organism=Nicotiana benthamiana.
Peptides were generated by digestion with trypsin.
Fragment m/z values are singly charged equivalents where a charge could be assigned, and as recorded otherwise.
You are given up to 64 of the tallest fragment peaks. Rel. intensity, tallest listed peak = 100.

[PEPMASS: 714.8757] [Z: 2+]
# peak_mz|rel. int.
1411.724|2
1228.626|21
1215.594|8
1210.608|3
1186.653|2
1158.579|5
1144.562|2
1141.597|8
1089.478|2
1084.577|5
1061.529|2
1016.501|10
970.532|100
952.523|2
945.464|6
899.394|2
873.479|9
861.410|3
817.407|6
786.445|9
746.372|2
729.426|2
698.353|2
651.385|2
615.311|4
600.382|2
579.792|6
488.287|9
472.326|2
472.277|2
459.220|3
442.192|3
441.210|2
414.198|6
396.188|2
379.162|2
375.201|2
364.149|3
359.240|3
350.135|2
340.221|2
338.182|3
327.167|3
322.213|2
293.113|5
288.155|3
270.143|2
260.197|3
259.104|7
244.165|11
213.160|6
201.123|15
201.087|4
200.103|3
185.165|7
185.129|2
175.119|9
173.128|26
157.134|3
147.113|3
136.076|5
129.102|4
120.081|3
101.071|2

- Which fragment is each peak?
  - 101.071: imm Q
- 157.134: int. LA-CO
- 173.128: a2
- 175.119: y1
- 185.129: int. LA
- 201.123: b2
- 259.104: int. SGN
- 270.143: b3-H2O
- 288.155: b3
- 327.167: b4-H2O
- 359.240: y3
- 441.210: b5-H2O
- 442.192: b5-NH3
- 459.220: b5
- 472.326: y4
- 600.382: y5
- 729.426: y6
- 786.445: y7
- 873.479: y8
- 952.523: y9-H2O
- 970.532: y9
- 1084.577: y10
- 1141.597: y11
- 1210.608: y12-H2O
- 1228.626: y12

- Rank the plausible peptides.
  {"SISGNPSGEQLALR": "99%"}

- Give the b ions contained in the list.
  b2, b3 and b5.

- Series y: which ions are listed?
  y1, y3, y4, y5, y6, y7, y8, y9, y10, y11 and y12.